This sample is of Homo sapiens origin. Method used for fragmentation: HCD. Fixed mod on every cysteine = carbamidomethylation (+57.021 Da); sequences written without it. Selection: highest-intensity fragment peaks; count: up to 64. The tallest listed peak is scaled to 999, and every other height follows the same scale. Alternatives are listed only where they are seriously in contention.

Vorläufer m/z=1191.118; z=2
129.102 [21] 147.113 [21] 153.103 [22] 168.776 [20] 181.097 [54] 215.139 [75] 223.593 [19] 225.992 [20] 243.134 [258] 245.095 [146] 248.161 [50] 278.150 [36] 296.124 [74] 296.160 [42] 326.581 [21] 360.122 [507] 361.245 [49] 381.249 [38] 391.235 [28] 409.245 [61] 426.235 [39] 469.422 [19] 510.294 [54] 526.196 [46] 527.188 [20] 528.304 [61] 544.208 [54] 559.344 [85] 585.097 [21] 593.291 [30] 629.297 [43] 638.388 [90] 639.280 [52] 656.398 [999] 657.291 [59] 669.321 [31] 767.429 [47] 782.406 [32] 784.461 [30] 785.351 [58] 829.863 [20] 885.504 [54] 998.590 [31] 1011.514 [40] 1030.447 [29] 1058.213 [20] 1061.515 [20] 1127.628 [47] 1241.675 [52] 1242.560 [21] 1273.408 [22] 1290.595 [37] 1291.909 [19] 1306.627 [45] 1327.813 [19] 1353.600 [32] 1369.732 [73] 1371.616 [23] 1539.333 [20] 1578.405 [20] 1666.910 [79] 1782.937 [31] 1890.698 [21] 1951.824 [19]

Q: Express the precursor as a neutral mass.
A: The m/z less the proton mass (1.00728), all multiplied by 2, is 2380.221 Da.

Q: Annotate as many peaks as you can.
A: 129.102 y1-H2O; 147.113 y1; 215.139 a2; 243.134 b2; 245.095 int(PM(ox)); 248.161 y2; 278.150 int(PPT-H2O); 296.160 int(PPT); 360.122 int(PM(ox)D); 361.245 y3; 409.245 int(PPTI); 426.235 int(PSIQ); 510.294 int(PPTIT); 544.208 int(PM(ox)DPS); 559.344 y5; 638.388 y6-H2O; 656.398 y6; 657.291 int(PM(ox)DPSI); 669.321 int(PSIQNE); 767.429 y7-NH3; 784.461 y7; 885.504 y8; 998.590 y9; 1127.628 y10; 1241.675 y11; 1369.732 y12; 1666.910 y15

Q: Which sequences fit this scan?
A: IEIPM(ox)DPSIQNELTQPPTITK - 0.99

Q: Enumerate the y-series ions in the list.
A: y1, y2, y3, y5, y6, y7, y8, y9, y10, y11, y12 and y15.

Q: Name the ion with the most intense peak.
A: At m/z 656.398: y6, corresponding to the last 6 residues (PPTITK), charge 1+.

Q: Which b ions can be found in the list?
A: b2.

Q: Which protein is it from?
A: Neurofascin (NFASC, O94856), residues 25 to 45.